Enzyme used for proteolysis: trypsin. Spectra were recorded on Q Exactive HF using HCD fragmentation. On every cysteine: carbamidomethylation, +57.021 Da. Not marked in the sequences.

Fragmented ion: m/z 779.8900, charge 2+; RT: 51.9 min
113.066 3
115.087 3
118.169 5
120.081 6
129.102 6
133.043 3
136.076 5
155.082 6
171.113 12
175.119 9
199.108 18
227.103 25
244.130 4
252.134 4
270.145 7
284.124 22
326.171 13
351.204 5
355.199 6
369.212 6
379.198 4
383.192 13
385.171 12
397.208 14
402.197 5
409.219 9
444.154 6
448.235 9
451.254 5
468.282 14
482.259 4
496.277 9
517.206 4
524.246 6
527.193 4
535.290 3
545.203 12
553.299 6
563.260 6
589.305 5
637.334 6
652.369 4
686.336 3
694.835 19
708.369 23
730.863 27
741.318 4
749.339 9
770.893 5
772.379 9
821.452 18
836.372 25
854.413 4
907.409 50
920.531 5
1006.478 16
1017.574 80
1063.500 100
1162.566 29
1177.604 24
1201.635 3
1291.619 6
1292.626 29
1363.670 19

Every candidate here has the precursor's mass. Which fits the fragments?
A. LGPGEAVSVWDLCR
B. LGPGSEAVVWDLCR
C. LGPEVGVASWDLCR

Option C: LGPEVGVASWDLCR. How many b and y ions does each candidate match? 7 for A, 7 for B and 16 for C.

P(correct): 0.99
Identified fragments: 175.119 (y1); 448.235 (y3); 563.260 (y4); 749.339 (y5); 836.372 (y6); 907.409 (y7); 1006.478 (y8); 1063.500 (y9); 1162.566 (y10); 1291.619 (y11); 694.835 (y12++); 171.113 (b2); 397.208 (b4); 496.277 (b5); 553.299 (b6); 652.369 (b7); 379.198 (b4-H2O); 535.290 (b6-H2O); 369.212 (a4); 468.282 (a5); 284.124 (int GPE); 326.171 (int PEV); 383.192 (int GPEV); 482.259 (int PEVGV); 133.043 (immonium C(cam))